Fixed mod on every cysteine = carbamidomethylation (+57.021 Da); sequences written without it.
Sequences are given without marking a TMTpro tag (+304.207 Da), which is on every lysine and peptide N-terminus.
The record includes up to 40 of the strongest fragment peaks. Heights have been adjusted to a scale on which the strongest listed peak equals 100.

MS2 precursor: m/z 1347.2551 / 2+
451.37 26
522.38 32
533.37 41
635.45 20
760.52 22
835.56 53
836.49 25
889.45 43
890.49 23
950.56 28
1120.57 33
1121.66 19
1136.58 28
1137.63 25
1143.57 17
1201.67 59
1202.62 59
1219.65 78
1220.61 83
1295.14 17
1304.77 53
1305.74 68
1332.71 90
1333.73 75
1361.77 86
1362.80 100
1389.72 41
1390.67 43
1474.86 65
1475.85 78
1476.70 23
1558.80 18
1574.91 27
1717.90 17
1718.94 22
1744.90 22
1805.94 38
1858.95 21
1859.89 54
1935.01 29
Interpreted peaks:
  451.37 y1
  522.38 y2
  635.45 y3
  835.56 y5
  950.56 y6
  1136.58 y7
  1304.77 y9
  1361.77 y10
  1474.86 y11
  1717.90 y14
  533.37 b2
  760.52 b5
  889.45 b6
  1120.57 b9
  1219.65 b10
  1332.71 b11
  1389.72 b12
  1858.95 b16
  1201.67 b10-18
  836.49 y5 M+1
  890.49 b6 M+1
  1121.66 b9 M+1
  1137.63 y7 M+1
  1333.73 b11 M+1
  1390.67 b12 M+1
  1718.94 y14 M+1
Match: LDAGVESGSVIGPAWDSLLAK (prob. 99%)
Elemental formula: C109[13C]14H199N25[15N]4O37; Explained intensity: 63%; Cleavages seen: 14 of 20; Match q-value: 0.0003; Residues whose order the peaks leave open: L1-D2, A3-V5, G8-S9, P13-A14, S17-L18

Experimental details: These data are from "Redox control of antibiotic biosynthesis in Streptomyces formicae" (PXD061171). The sample derives from Streptomyces formicae. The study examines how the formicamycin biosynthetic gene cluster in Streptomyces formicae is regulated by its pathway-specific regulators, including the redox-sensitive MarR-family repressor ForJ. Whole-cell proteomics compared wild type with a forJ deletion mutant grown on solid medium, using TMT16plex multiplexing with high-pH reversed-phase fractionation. Recorded for this sample: material: whole-cell biomass; medium: SFM agar; time: 5 days growth. Proteins were subjected to digestion with trypsin. Peptides were fragmented with CID and the spectra were recorded on Orbitrap Eclipse. Fragment m/z values are accurate only to about 0.5.